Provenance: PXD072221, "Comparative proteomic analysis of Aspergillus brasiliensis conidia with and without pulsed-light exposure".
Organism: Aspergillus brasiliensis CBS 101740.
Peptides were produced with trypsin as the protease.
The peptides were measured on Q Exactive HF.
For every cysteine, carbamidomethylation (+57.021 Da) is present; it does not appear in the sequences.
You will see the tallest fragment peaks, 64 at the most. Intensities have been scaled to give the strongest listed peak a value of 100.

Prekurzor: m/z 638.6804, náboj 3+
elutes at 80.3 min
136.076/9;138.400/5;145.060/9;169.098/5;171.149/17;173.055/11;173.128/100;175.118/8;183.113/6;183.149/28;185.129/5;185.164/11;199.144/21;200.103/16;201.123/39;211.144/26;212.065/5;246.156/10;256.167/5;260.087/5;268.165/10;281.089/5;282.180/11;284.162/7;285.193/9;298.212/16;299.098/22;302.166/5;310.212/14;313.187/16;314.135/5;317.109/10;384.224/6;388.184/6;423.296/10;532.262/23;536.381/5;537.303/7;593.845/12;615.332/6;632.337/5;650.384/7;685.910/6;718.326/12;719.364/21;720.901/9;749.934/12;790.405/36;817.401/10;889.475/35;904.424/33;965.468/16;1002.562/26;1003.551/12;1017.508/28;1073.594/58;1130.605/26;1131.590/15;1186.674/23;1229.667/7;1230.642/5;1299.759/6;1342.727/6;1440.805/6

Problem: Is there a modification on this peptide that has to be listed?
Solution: No modifications to list.

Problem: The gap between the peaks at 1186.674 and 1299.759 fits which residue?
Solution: With a residue mass of 113.084, leucine or isoleucine (L/I) matches the gap of 113.085.

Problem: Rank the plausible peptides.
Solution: DGSGVGAALIALVASKEEAR (99%)

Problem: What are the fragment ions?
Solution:
145.060  a2
173.055  b2
175.118  y1
200.103  internal GAA
246.156  y2
256.167  internal AAL
260.087  b3
298.212  internal ALI
299.098  b4-H2O
313.187  internal GAAL
317.109  b4
537.303  y10(2+)
593.845  y11(2+)
632.337  y5
650.384  y12(2+)
685.910  y13(2+)
719.364  y6
749.934  y15(2+)
790.405  y7
889.475  y8
1002.562  y9
1073.594  y10
1186.674  y11
1299.759  y12
Apparently also in the isolation window: TVTVAPLVLLSVADHYGR, 3+, precursor 637.70. Ions: b2 201.123, y4 532.262, y6 718.326, y8 904.424, y9 1017.508, y11 1229.667